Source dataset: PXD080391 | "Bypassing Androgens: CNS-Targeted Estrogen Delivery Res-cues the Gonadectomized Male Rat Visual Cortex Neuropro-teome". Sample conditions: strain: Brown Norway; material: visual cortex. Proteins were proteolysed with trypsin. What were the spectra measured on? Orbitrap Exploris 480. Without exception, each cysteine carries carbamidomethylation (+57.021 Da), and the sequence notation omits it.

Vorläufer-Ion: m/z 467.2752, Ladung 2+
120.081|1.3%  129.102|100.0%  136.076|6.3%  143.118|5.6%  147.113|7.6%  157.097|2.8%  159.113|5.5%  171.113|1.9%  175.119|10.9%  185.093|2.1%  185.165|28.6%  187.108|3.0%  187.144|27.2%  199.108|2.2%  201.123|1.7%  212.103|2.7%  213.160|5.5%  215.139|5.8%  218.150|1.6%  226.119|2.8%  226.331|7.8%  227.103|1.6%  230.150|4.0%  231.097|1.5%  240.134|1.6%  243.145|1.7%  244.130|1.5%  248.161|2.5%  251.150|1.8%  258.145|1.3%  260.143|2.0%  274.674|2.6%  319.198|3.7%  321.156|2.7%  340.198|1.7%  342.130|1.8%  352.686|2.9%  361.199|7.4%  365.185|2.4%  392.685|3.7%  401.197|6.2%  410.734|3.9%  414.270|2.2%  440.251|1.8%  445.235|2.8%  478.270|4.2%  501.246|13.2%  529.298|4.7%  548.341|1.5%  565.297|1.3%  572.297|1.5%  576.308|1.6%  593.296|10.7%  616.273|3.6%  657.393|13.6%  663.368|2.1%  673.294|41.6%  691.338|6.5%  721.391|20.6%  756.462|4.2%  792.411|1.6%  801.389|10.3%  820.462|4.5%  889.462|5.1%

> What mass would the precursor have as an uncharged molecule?
Neutral mass: 932.536 Da; formula: (m/z − 1.00728) × 2.

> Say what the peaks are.
  129.102 y1-H2O
  185.165 a2
  721.391 y6
  657.393 y6-CH4SO
  593.296 y5
  147.113 y1
  361.199 y6²⁺
  213.160 b2
  529.298 y5-CH4SO
  820.462 y7
  478.270 y4
  756.462 y7-CH4SO
  410.734 y7²⁺
  352.686 y6-NH3²⁺
  365.185 y3
  414.270 y4-CH4SO
  201.123 y2-NH3
  218.150 y2

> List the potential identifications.
IVKDLM[+15.9949]AK
Confidence in the match: near certain, 99%
Runners-up: none found
Probable co-eluting peptide: MKGDYYR (2+), giving y1 175.119, b2 260.143, y3 501.246, y4 616.273, y5 673.294, y6 801.389